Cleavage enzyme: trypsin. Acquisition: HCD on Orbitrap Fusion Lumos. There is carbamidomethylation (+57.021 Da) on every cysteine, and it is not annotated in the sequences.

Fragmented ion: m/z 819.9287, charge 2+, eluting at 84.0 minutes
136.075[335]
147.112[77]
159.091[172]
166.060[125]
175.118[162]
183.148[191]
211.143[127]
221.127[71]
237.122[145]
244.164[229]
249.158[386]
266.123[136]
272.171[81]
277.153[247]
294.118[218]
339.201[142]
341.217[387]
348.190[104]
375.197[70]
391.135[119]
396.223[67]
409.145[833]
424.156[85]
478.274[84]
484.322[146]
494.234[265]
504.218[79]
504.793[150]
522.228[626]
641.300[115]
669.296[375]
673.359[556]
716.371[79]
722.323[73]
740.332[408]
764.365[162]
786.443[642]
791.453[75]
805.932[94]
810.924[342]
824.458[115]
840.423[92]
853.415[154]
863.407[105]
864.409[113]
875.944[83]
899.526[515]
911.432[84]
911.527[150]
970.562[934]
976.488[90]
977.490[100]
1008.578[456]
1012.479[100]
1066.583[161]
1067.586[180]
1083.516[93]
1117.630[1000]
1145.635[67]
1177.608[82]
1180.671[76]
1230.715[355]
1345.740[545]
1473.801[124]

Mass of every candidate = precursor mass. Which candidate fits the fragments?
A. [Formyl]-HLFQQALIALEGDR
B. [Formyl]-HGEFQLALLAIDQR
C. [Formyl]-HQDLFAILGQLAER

C, peptide [Formyl]-HQDLFAILGQLAER.

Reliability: high
Interpreted peaks: 175.118 is y1, 375.197 is y3, 673.359 is y6, 786.443 is y7, 899.526 is y8, 970.562 is y9, 1117.630 is y10, 1230.715 is y11, 1345.740 is y12, 1473.801 is y13, 166.060 is b1, 294.118 is b2, 409.145 is b3, 522.228 is b4, 669.296 is b5, 740.332 is b6, 853.415 is b7, 391.135 is b3-H2O, 504.218 is b4-H2O, 722.323 is b6-H2O, 266.123 is a2, 494.234 is a4, 641.300 is a5, 810.924 is prec-H2O(2+)